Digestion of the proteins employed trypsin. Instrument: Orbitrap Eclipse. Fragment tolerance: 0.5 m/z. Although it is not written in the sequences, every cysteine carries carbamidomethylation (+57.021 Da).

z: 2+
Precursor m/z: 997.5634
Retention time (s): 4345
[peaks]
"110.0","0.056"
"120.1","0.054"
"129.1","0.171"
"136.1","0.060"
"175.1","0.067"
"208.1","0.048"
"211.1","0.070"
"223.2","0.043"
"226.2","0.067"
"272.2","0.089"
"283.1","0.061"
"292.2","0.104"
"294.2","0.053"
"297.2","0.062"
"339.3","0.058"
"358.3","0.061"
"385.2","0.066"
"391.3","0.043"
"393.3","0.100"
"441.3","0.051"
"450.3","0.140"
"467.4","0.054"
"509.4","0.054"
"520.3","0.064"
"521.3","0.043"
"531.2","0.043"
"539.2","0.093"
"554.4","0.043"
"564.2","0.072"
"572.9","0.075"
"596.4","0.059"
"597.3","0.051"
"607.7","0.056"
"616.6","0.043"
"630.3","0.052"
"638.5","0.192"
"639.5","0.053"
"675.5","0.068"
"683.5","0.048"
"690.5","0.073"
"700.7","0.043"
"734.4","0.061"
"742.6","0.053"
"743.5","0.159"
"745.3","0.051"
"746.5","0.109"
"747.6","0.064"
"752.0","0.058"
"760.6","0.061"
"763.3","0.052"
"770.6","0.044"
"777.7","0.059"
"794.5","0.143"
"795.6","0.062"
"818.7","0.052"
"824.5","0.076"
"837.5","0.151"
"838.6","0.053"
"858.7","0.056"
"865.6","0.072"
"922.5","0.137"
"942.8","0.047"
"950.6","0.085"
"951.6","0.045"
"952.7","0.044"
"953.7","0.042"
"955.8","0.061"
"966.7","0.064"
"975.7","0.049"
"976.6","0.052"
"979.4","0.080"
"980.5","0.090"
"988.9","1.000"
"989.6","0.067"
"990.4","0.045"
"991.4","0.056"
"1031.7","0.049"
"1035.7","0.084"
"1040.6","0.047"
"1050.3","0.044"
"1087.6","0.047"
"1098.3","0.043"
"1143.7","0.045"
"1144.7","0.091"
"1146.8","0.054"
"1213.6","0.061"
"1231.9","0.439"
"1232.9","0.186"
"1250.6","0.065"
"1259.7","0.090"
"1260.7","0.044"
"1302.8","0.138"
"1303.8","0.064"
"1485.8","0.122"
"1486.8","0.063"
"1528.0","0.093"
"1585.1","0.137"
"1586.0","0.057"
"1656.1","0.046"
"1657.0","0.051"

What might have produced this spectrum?
QPLAGPQAPVLGAPTPNLPR, 99%

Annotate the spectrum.
y1 +R = 175.1, y2 +P = 272.2, y3 +L = 385.2, y5 +PN = 596.4, y7 +PT = 794.5, y8 +A = 865.6, y9 +G = 922.5, y10 +L = 1035.7, y12 +PV = 1231.9, y13 +A = 1302.8, y15 +PQ = 1528.0, y16 +G = 1585.1, y17 +A = 1656.1, b2 +QP = 226.2, b3 +L = 339.3, b5 +AG = 467.4, b2-H2O = 208.1, b4-NH3 = 393.3, b5-NH3 = 450.3, b7-NH3 = 675.5, b8-H2O = 745.3, b8-NH3 = 746.5, precursor-H2O²⁺ = 988.9, b8-NH3 13C = 747.6, y7 13C = 795.6, y12 13C = 1232.9, y13 13C = 1303.8, y16 13C = 1586.0, y17 13C = 1657.0

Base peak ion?
The annotation at m/z 988.9 is precursor-H2O²⁺, which stands for the whole peptide after loss of water.

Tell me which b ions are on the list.
b2, b3 and b5.

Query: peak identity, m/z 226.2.
That's b2 at m/z 226.2, in other words the first 2 residues (QP), charge 1+.

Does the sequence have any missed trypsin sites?
Missed sites: 0.